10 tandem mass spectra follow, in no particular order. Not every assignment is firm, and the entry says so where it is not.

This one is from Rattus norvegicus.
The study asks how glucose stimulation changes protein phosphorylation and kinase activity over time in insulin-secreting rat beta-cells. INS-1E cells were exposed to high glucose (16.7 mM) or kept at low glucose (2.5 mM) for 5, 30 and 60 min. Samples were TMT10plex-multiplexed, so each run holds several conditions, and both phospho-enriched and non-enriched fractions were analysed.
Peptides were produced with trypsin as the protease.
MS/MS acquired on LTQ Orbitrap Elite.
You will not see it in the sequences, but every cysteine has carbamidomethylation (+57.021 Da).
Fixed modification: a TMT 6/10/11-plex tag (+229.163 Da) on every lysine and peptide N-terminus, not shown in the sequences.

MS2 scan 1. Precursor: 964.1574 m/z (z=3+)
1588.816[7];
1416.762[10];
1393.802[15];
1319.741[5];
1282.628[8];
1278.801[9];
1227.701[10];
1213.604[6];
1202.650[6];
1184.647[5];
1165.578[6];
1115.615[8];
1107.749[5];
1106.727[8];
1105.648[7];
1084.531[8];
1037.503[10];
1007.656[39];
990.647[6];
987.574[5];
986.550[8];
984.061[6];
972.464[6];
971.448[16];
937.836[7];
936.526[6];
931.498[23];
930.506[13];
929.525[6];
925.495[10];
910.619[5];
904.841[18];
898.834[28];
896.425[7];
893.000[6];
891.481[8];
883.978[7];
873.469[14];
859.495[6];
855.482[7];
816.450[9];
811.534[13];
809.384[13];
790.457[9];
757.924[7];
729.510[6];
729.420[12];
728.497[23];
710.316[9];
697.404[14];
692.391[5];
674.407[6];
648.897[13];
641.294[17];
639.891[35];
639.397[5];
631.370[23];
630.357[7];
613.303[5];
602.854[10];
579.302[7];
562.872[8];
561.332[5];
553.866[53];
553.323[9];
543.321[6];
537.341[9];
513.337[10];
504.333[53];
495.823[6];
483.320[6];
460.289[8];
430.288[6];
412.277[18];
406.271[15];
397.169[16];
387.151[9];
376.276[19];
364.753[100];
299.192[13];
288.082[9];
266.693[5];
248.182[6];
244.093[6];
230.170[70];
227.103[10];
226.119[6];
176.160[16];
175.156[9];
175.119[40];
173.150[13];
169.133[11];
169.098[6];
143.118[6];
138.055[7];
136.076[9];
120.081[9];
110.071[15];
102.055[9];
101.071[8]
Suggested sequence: S[+79.9663]LMSVSGIESVNGDVPVT[+79.9663]PVKR selected as M+1
Certainty: confident
Other possibilities: none found
Bonds covered: 10 of 21
What each peak is:
- 364.753: y4^2+
- 230.170: whole tag
- 504.333: y7-H3PO4^2+
- 553.866: y8-H3PO4^2+
- 175.119: y1
- 1007.656: y7-H3PO4
- 639.891: y10-H3PO4^2+
- 728.497: y4
- 412.277: b2-H3PO4
- 641.294: b3
- 971.448: b7
- 397.169: b1
- 406.271: y5-H3PO4^2+
- 873.469: b7-H3PO4
- 811.534: y5-H3PO4
- 809.384: b5-H2O
- 729.420: b5-H3PO4
- 602.854: y8^2+
- 816.450: b6-H3PO4
- 710.316: b4-H2O
- 102.055: imm. E
- 553.323: y7^2+
- 986.550: b8-H3PO4
- 1084.531: b8
- 1106.727: y8-H3PO4
- 543.321: b3-H3PO4
- 1319.741: y9
- 266.693: y2^2+
- 613.303: a3

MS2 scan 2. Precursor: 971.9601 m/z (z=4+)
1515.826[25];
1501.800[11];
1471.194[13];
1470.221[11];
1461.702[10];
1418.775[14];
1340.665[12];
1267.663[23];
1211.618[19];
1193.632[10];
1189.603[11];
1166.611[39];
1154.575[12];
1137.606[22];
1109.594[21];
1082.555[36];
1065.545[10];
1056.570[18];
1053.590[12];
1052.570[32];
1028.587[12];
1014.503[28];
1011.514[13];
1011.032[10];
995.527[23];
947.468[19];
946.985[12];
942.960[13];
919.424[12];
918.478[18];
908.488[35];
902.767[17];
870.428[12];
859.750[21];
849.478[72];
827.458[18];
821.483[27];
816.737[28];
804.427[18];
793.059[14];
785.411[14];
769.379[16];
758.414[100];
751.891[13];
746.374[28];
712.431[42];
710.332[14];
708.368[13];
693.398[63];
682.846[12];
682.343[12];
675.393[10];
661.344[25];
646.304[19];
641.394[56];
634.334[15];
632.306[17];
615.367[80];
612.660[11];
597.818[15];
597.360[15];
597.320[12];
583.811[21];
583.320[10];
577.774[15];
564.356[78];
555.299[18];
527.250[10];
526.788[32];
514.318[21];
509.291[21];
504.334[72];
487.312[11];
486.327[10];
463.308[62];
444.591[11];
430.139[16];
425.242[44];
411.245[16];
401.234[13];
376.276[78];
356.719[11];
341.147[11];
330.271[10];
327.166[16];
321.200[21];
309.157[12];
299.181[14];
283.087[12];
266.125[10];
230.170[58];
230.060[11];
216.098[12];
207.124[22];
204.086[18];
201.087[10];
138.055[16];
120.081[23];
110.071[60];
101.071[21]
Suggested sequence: RTNSDS[+79.9663]ALHQSTM[+15.9949]TPTQAESFTGGPQDAHQK selected as M+2
Certainty: possible
Other possibilities: RT[+79.9663]NSDSALHQSTM[+15.9949]TPTQAESFTGGPQDAHQK selected as M+2 - unlikely; RTNS[+79.9663]DSALHQSTM[+15.9949]TPTQAESFTGGPQDAHQK selected as M+2 - unlikely
What each peak is (best match):
- 376.276: y1
- 504.334: y2
- 110.071: imm. H
- 230.170: whole tag
- 641.394: y3
- 712.431: y4
- 1166.611: y9
- 1052.570: y7
- 526.788: y7^2+
- 1014.503: y17^2+
- 661.344: b10-H3PO4^2+
- 120.081: imm. F
- 1267.663: y10
- 321.200: y3^2+
- 1109.594: y8
- 101.071: imm. Q
- 583.811: y9^2+
- 646.304: b9^2+
- 1056.570: b8-H3PO4
- 555.299: y8^2+
- 827.458: y5
- 327.166: internal PTQ
- 597.818: b9-H3PO4^2+ iso1
- 577.774: b8^2+
- 634.334: y10^2+
- 710.332: b10^2+
- 785.411: b5-H2O
- 597.320: b9-H3PO4^2+
- 309.157: internal PTQ-H2O
- 216.098: internal TGG
- 356.719: y4^2+
- 341.147: internal PQD
- 527.250: internal PTQAE
- 1193.632: b9-H3PO4
- 486.327: y2-H2O

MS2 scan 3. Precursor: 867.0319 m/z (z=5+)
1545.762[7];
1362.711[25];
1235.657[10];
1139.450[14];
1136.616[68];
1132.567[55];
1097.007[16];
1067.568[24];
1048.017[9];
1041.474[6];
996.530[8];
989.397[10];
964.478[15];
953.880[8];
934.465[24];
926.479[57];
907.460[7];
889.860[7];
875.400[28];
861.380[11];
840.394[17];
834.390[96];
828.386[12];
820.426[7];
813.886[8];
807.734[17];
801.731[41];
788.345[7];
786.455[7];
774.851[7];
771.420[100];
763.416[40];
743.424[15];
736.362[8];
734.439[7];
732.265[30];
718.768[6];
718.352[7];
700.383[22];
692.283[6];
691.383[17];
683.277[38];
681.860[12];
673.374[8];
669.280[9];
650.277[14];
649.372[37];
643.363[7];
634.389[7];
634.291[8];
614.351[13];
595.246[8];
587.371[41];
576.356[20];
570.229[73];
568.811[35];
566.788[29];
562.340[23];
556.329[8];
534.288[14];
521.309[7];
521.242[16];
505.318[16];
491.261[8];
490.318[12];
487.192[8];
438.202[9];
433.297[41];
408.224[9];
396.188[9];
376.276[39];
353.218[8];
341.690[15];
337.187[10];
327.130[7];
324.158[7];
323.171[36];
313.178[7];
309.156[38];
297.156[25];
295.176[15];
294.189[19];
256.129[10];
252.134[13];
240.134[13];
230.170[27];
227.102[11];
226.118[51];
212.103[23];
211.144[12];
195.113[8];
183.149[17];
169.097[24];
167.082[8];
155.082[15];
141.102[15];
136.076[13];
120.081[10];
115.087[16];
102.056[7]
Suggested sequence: TSNQEVPFDVPELWFGDDRSSLSSSSPSAGDTVTEK selected as M+1
Certainty: unlikely
Other possibilities: EQQEMQQMYDMIMQHKRAMQDM[+15.9949]QLLWEK - unlikely; AQNHTSSDGHTITSLVTHAGTQSSLSM[+15.9949]STEAPSSSITK - unlikely
What each peak is (best match):
- 1136.616: y9
- 1132.567: b8
- 376.276: y1
- 568.811: y9^2+
- 230.170: whole tag
- 505.318: y2
- 295.176: y3-NH3^2+
- 120.081: imm. F
- 353.218: y4^2+
- 102.056: imm. E

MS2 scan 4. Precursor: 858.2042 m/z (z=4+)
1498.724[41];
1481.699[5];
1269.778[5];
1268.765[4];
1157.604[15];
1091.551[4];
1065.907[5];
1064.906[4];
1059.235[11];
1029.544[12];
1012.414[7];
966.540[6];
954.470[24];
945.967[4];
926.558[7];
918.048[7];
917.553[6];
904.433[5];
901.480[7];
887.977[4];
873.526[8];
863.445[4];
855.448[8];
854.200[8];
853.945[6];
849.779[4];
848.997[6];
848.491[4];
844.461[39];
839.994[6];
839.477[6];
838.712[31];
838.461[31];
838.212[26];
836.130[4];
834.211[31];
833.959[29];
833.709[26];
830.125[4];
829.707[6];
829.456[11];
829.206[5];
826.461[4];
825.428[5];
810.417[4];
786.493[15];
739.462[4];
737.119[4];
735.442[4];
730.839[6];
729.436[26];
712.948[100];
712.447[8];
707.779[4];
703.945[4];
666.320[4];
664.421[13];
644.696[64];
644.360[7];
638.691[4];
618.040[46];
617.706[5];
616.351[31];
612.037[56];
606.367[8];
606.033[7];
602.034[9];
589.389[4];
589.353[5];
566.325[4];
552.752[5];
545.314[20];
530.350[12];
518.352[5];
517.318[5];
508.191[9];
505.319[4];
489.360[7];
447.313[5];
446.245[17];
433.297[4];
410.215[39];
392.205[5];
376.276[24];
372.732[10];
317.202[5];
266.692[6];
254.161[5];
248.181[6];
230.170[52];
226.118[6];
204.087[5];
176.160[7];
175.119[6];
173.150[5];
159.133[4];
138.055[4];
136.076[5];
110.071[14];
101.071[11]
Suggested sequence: SEVALN[+0.9840]GQQPEDPRS[+79.9663]SPPKSPAELK
Certainty: probable
Other possibilities: none found
Error: +2.3 ppm; Bonds covered: 16 of 24
What each peak is:
- 712.948: y9^2+
- 644.696: y13^3+
- 230.170: whole tag
- 1498.724: b12
- 844.461: b6
- 834.211: parent-H3PO4^4+ iso2
- 616.351: b4
- 833.959: parent-H3PO4^4+ iso1
- 833.709: parent-H3PO4^4+
- 729.436: b5
- 954.470: b16-H3PO4^2+
- 376.276: y1
- 545.314: b3
- 446.245: b2
- 786.493: y5
- 1157.604: b9
- 664.421: y8^2+
- 1029.544: b8
- 101.071: imm. Q
- 508.191: internal PRS[+79.9663]S
- 854.200: parent-NH3^4+ iso1
- 873.526: y6
- 918.048: y13-H3PO4^2+ iso1
- 489.360: y2
- 901.480: b7
- 853.945: parent-NH3^4+
- 966.540: y13^2+
- 226.118: internal QP
- 917.553: y13-H3PO4^2+
- 317.202: b1
- 254.161: internal PR
- 517.318: a3
- 1481.699: b12-NH3
- 703.945: y9-H2O^2+

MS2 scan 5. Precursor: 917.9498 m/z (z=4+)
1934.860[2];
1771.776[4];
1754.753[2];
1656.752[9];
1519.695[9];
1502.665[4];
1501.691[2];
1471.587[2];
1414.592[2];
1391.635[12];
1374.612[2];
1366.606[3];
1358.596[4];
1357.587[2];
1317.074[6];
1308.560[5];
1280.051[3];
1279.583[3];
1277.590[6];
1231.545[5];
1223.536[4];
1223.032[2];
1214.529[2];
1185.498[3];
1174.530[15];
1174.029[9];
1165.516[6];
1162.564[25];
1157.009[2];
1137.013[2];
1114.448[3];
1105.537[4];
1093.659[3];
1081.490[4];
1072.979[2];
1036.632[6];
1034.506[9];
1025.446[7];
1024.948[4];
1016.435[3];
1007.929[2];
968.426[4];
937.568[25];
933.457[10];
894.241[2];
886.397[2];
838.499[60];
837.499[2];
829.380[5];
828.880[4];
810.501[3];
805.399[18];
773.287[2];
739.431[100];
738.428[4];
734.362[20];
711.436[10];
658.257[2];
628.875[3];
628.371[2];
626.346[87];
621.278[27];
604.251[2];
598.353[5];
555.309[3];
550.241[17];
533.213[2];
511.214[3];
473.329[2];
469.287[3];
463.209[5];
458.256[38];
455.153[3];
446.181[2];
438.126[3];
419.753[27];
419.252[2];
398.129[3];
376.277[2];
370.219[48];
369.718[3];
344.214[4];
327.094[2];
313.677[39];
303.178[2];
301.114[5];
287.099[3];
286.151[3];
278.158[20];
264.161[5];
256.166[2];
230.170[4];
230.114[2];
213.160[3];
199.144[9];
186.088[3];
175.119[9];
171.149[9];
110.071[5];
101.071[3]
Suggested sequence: NNPAIVVVGNN[+0.9840]GQINYDHQNDGATQALASCQR
Certainty: probable
Other possibilities: none found
Error: +2.7 ppm; Bonds covered: 29 of 31
What each peak is:
- 739.431: b5
- 626.346: b4
- 838.499: b6
- 458.256: b2
- 621.278: y5
- 937.568: b7
- 1162.564: y11
- 734.362: y6
- 805.399: y7
- 550.241: y4
- 1174.530: y21^2+ iso1
- 1391.635: y13
- 933.457: y8
- 711.436: a5
- 175.119: y1
- 1034.506: y9
- 1174.029: y21^2+
- 199.144: internal VV
- 171.149: internal VV-CO
- 1519.695: y14
- 1656.752: y15
- 1025.446: y18^2+ iso1
- 1036.632: b8
- 1317.074: y24^2+
- 1277.590: y12
- 1165.516: y21-NH3^2+
- 463.209: y3
- 301.114: internal N[+0.9840]GQ
- 598.353: a4
- 829.380: y15^2+ iso1
- 1231.545: y22^2+
- 110.071: imm. H
- 1308.560: y24-NH3^2+
- 1223.536: y22-NH3^2+ iso1
- 1024.948: y18^2+
- 1502.665: y14-NH3
- 828.880: y15^2+
- 1771.776: y16
- 1081.490: y19^2+
- 1105.537: y10
- 230.170: whole tag
- 344.214: b1
- 101.071: imm. Q
- 1280.051: y23-NH3^2+
- 287.099: internal GNN[+0.9840]
- 1366.606: y25^2+
- 810.501: a6
- 1093.659: b9
- 286.151: y2-NH3
- 186.088: internal GQ
- 213.160: internal IV
- 1016.435: y18-NH3^2+
- 555.309: b3
- 446.181: y3-NH3
- 256.166: internal VVG
- 604.251: y5-NH3
- 303.178: y2
- 230.114: internal TQ
- 1374.612: y13-NH3
- 1501.691: y14-H2O
- 886.397: y16^2+
- 1137.013: y20-NH3^2+
- 1072.979: y19-NH3^2+
- 1223.032: y22-NH3^2+
- 1754.753: y16-NH3
- 533.213: y4-NH3

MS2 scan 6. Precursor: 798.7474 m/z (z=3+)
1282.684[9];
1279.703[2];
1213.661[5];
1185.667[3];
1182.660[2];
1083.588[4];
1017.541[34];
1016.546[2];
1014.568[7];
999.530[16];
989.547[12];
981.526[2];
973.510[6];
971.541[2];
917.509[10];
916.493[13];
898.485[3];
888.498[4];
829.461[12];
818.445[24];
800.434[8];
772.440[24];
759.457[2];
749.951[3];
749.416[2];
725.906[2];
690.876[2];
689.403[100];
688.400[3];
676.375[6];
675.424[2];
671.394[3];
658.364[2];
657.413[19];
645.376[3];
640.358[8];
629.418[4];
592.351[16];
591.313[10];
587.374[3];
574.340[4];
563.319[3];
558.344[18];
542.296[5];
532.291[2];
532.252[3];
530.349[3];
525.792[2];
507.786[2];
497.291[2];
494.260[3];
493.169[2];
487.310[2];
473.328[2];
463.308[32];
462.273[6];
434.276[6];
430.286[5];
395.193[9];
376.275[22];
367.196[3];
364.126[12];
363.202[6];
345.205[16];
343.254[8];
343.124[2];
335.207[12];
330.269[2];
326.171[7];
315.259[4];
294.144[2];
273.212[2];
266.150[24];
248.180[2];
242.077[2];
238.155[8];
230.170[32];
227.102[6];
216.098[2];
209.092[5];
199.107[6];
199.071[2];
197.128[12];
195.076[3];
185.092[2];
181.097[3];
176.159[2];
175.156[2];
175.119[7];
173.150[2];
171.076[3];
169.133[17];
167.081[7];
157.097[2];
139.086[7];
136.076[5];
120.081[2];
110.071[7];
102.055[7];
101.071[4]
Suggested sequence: LSQVN[+0.9840]GSTPVS[+79.9663]PVEPESK
Certainty: probable
Other possibilities: none found
Error: +3.0 ppm; Bonds covered: 16 of 17
What each peak is:
- 689.403: y4
- 1017.541: b8
- 230.170: whole tag
- 463.308: y2
- 772.440: b5
- 818.445: y5
- 376.275: y1
- 657.413: b4
- 558.344: b3
- 169.133: internal PV-CO
- 345.205: y4^2+
- 592.351: y3
- 999.530: b8-H2O
- 916.493: b7
- 989.547: a8
- 829.461: b6
- 364.126: internal PVS[+79.9663]
- 197.128: internal PV
- 917.509: y6
- 1282.684: b11-H3PO4
- 800.434: y5-H2O
- 343.254: b1
- 640.358: y10-H3PO4^2+
- 326.171: internal PVE
- 102.055: imm. E
- 1014.568: y7
- 227.102: internal EP
- 199.107: internal TP
- 542.296: y8-H3PO4^2+
- 1213.661: b10
- 430.286: b2
- 209.092: internal EP-H2O
- 629.418: a4
- 574.340: y3-H2O
- 888.498: a7
- 315.259: a1
- 101.071: imm. Q
- 1083.588: y8-H3PO4
- 898.485: b7-H2O
- 181.097: internal TP-H2O
- 530.349: a3
- 1185.667: a10
- 671.394: y4-H2O
- 1279.703: y10-H3PO4
- 690.876: y11-H3PO4^2+
- 507.786: y7^2+
- 216.098: internal SQ
- 1182.660: y9-H3PO4
- 493.169: internal S[+79.9663]PVE

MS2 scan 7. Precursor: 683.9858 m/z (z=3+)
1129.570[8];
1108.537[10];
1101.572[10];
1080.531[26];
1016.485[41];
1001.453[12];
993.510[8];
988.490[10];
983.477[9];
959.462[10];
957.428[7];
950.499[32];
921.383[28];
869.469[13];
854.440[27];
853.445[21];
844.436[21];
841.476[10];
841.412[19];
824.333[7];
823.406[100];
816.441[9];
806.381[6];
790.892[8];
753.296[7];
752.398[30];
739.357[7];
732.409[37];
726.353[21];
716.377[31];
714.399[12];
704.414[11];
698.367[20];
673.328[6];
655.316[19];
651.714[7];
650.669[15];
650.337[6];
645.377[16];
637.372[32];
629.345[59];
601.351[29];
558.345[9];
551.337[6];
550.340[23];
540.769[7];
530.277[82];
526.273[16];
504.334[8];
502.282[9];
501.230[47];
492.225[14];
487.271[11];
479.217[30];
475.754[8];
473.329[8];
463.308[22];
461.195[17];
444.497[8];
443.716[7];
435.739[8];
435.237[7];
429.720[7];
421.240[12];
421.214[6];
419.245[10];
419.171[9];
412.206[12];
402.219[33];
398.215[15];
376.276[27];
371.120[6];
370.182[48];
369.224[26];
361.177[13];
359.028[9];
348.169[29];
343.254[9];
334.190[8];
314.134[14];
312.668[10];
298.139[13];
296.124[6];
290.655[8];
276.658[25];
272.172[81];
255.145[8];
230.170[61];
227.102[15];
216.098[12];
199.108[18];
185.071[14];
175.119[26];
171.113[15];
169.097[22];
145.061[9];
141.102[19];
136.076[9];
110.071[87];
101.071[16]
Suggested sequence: S[+79.9663]TSHDFDPTDSSSK selected as M+1
Certainty: possible
Other possibilities: STS[+79.9663]HDFDPTDSSSK selected as M+1 - unlikely; ST[+79.9663]SHDFDPTDSSSK selected as M+1 - unlikely
What each peak is (best match):
- 110.071: imm. H
- 230.170: whole tag
- 370.182: b5-H3PO4^2+
- 501.230: b7-H3PO4^2+
- 950.499: y7
- 637.372: y4
- 752.398: y5
- 376.276: y1
- 550.340: y3
- 463.308: y2
- 853.445: y6
- 314.134: internal DPT
- 1001.453: b7-H3PO4
- 487.271: b3-H3PO4
- 312.668: b4-H3PO4^2+
- 419.171: b5^2+
- 475.754: y7^2+
- 443.716: b6-H3PO4^2+
- 739.357: b5-H3PO4
- 296.124: internal DPT-H2O

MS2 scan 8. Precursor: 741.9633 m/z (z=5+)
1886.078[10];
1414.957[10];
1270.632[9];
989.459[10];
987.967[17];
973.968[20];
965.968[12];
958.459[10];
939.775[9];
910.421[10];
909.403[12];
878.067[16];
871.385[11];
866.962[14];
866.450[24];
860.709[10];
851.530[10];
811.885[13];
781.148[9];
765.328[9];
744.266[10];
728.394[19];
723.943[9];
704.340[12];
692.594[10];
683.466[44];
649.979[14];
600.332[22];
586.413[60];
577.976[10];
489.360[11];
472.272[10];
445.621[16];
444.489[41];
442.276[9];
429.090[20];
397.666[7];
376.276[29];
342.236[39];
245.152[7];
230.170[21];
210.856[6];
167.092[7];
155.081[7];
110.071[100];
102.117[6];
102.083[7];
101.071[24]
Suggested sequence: NQQQQQGN[+0.9840]NHTNGTGHPGNQDSGHAQGPPLK
Certainty: unlikely
Other possibilities: NQQQQQGNNHTN[+0.9840]GTGHPGNQDSGHAQGPPLK - unlikely; NQQQQQGNN[+0.9840]HTNGTGHPGNQDSGHAQGPPLK - unlikely
What each peak is (best match):
- 110.071: imm. H
- 586.413: y3
- 683.466: y4
- 342.236: y4^2+
- 376.276: y1
- 101.071: imm. Q
- 866.450: y15^2+
- 600.332: b3
- 230.170: whole tag
- 728.394: b4
- 987.967: b16^2+
- 811.885: b12^2+
- 704.340: b10^2+
- 489.360: y2
- 910.421: b15-H2O^2+
- 989.459: b26^3+
- 851.530: y6-NH3
- 577.976: y15^3+
- 472.272: b2
- 155.081: internal PG

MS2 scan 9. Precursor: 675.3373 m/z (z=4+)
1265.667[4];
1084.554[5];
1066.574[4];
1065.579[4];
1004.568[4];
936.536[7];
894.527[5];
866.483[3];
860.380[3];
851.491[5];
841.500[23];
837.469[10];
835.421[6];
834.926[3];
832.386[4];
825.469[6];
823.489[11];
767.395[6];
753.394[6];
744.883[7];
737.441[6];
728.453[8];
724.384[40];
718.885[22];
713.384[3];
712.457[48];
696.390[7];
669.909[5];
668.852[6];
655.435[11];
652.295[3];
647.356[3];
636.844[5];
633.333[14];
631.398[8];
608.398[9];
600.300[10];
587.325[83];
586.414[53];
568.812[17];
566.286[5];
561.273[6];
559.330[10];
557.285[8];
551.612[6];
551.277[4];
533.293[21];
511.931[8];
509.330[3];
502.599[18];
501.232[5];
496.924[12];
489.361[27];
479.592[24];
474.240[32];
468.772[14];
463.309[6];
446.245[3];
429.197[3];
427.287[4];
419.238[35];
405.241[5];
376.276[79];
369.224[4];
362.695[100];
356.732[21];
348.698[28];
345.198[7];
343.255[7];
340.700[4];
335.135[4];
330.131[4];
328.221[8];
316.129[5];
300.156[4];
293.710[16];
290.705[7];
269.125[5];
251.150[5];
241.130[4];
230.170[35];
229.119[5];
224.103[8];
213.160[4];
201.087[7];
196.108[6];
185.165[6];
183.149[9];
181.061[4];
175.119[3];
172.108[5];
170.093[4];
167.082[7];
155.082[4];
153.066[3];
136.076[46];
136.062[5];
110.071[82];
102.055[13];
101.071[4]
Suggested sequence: DELHIIEAEAMNYEGS[+79.9663]PIK selected as M+1
Certainty: probable
Other possibilities: none found
Bonds covered: 8 of 18
What each peak is:
- 362.695: b4^2+
- 587.325: b3
- 110.071: imm. H
- 376.276: y1
- 586.414: y3
- 712.457: y5-H3PO4
- 136.076: imm. Y
- 724.384: b4
- 419.238: b5^2+
- 230.170: whole tag
- 474.240: b2
- 489.361: y2
- 841.500: y6-H3PO4
- 356.732: y5-H3PO4^2+
- 293.710: y3^2+
- 102.055: imm. E
- 655.435: y4-H3PO4
- 559.330: a3
- 837.469: b5
- 328.221: y4-H3PO4^2+
- 345.198: b1
- 696.390: a4
- 201.087: internal EA
- 251.150: internal LH
- 330.131: internal EAE
- 1004.568: y7-H3PO4
- 446.245: a2

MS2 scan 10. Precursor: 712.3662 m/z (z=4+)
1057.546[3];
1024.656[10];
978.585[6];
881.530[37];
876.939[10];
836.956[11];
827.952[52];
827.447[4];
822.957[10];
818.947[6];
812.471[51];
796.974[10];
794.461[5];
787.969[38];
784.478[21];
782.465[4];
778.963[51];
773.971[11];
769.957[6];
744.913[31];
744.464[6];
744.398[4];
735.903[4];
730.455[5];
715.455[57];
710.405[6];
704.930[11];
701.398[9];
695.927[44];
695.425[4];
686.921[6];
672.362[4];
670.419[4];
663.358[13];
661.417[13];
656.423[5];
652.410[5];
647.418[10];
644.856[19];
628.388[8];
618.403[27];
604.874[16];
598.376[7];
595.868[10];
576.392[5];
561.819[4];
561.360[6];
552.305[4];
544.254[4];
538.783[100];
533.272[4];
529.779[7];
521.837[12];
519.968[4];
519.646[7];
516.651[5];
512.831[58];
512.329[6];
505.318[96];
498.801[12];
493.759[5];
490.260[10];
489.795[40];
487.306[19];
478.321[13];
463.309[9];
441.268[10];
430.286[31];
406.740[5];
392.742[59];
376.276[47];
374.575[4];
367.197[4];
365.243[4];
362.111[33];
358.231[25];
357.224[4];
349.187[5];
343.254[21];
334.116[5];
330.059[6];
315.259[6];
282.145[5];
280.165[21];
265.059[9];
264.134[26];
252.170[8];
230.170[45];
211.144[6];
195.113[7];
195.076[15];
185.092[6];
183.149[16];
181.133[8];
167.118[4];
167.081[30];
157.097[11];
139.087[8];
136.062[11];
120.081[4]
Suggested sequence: LSPAKS[+79.9663]PSLS[+79.9663]PSPPS[+79.9663]PIEK
Certainty: possible
Other possibilities: LSPAKS[+79.9663]PSLSPS[+79.9663]PPS[+79.9663]PIEK - possible
What each peak is (best match):
- 538.783: y7^2+
- 505.318: y2
- 392.742: y5-H3PO4^2+
- 512.831: b6-H3PO4^2+
- 715.455: y4
- 376.276: y1
- 230.170: whole tag
- 489.795: y7-H3PO4^2+
- 881.530: y6-H3PO4
- 362.111: internal PPS[+79.9663]
- 744.913: b10-H3PO4^2+
- 430.286: b2
- 167.081: internal SP-H2O
- 618.403: y3
- 264.134: internal PSP-H2O
- 358.231: y4^2+
- 343.254: b1
- 784.478: y5-H3PO4
- 487.306: y2-H2O
- 644.856: b8-H2O^2+
- 604.874: b8-H3PO4^2+
- 183.149: internal PI-CO
- 478.321: b5^2+
- 661.417: b9-H3PO4^2+
- 157.097: internal SP-CO
- 836.956: b12-H3PO4^2+
- 876.939: b12-H2O^2+
- 1024.656: b6-H3PO4
- 441.268: y6-H3PO4^2+
- 490.260: y6^2+
- 265.059: internal S[+79.9663]P
- 701.398: b9-H2O^2+
- 529.779: y7-H2O^2+
- 598.376: b4
- 195.113: internal PP
- 710.405: b9^2+
- 561.360: b7-H3PO4^2+
- 315.259: a1
- 185.092: internal SP
- 978.585: y7-H3PO4
- 211.144: internal PI
- 282.145: internal PSP
- 167.118: internal PP-CO
- 561.819: b6^2+